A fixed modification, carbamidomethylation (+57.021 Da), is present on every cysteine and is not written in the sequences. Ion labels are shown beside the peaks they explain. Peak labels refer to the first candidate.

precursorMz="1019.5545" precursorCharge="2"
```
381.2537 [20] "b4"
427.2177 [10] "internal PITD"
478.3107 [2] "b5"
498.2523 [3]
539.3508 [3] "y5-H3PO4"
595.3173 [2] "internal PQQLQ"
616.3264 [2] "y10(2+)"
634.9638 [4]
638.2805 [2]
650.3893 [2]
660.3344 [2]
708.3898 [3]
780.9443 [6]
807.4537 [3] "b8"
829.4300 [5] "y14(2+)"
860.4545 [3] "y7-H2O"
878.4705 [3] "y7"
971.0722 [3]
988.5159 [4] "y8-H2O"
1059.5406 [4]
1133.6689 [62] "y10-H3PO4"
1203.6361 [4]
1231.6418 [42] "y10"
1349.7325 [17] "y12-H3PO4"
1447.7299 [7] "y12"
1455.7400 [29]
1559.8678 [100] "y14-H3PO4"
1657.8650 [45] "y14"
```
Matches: {"VPLAPITDPQQLQLS[Phospho]PLK": "high, 90%"}
Mods: phosphorylation on S15
Monoisotopic mass: 2037.0911 Da
Mass error: +1.6 ppm
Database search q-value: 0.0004
Source protein: Ribonucleoside-diphosphate reductase subunit M2 (RRM2, P31350)
Residues: 6-23
Measured neutral mass: 2037.094 Da
Residues whose order the peaks leave open: V1-A4, T7-D8, P9-Q11, L12-K18

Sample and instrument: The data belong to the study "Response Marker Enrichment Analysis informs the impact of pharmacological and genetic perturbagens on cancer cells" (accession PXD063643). Origin (species): Homo sapiens. Experimental condition: strain: MV4-11; material: acute myeloid leukaemia cell line cells; health: acute myeloid leukaemia; treatment: cytarabine; dose: 2 µM; time: 24 h; extract: phosphopeptide enrichment (TiO2). Protease used: trypsin. Run on Q Exactive.